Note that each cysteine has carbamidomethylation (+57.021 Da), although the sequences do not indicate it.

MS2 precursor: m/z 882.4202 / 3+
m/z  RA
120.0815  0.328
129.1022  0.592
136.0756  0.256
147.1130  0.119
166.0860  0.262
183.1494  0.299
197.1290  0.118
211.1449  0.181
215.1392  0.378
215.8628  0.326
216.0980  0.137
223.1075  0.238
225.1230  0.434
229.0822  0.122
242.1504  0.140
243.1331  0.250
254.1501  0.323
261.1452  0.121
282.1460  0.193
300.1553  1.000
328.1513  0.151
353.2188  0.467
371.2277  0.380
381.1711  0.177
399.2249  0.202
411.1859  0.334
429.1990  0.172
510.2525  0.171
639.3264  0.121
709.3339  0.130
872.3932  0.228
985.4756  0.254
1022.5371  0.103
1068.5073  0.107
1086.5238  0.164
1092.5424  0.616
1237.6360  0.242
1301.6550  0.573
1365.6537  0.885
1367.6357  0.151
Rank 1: TAGGPLQITSYDYDAPINEYGMLR (prob. 0.60)
Observed mass: 2644.239 Da
Matched peaks: Imm-Y (136.0756), y5+ (639.3264), y9+ (1092.5424), b13+ (1367.6357)

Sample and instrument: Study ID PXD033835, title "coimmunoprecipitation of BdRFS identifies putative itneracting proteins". This sample is of Brachypodium distachyon origin. Recorded for this sample: material: leaf; health: healthy; extract: co-immunoprecipitation eluate, in-gel trypsin digest. Digestion enzyme: trypsin. The measurements were made on Q Exactive HF. Fragments with a clear isotope pattern were recalculated as singly charged ions.